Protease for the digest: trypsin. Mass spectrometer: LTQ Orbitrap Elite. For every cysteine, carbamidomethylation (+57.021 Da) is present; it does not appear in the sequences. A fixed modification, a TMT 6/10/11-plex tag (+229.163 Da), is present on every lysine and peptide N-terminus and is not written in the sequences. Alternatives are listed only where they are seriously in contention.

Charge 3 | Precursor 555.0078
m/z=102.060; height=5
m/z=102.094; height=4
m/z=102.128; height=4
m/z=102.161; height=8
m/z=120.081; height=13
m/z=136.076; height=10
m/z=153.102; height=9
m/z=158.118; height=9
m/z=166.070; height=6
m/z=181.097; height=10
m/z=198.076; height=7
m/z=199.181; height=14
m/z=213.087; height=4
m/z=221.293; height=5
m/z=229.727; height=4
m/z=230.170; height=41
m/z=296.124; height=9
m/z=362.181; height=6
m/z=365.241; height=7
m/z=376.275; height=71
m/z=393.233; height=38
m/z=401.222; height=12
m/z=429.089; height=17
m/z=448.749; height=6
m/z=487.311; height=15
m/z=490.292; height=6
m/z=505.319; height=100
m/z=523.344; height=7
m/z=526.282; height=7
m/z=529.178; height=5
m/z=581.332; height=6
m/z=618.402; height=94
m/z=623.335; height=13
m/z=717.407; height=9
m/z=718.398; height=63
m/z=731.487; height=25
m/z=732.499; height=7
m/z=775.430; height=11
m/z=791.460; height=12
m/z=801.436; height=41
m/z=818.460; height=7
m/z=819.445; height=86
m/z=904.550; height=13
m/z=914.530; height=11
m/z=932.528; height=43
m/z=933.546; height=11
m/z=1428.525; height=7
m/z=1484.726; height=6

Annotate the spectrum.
{"376.275": "y1+ +K", "505.319": "y2+ +E", "618.402": "y3+ +L", "731.487": "y4+ +L", "393.233": "b1+ +Y", "718.398": "b4+ +LPD", "819.445": "b5+ +T", "932.528": "b6+ +L", "487.311": "y2-H2O+", "801.436": "b5-H2O+", "365.241": "a1+", "213.087": "internal PD", "136.076": "Imm-Y", "230.170": "intact tag"}

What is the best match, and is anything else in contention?
YLPDTLLLEK - almost certain